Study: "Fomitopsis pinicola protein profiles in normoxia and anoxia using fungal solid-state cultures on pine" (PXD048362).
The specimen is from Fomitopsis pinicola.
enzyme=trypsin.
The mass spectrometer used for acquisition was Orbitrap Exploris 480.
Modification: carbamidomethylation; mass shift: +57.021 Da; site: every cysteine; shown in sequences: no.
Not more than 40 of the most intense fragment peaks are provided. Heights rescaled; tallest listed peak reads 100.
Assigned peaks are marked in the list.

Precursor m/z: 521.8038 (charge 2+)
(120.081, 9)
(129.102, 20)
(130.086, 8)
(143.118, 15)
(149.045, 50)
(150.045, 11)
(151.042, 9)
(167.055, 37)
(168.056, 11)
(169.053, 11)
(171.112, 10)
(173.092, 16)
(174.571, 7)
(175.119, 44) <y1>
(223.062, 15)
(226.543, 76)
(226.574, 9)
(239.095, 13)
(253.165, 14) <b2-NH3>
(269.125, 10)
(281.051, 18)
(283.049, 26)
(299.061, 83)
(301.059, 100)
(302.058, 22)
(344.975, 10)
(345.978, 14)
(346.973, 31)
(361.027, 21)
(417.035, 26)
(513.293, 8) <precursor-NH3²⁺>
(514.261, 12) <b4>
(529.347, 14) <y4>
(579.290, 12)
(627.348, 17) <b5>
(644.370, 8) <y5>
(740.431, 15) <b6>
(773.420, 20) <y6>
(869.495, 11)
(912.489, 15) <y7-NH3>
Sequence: IREDLLQR (99%)
PTMs: none; Chemical formula: C44H79N15O14; Calculated monoisotopic mass: 1041.5931 Da; Mass error: -0.0 ppm; Share of listed intensity explained: 19%; Order taken from the database: I1-R2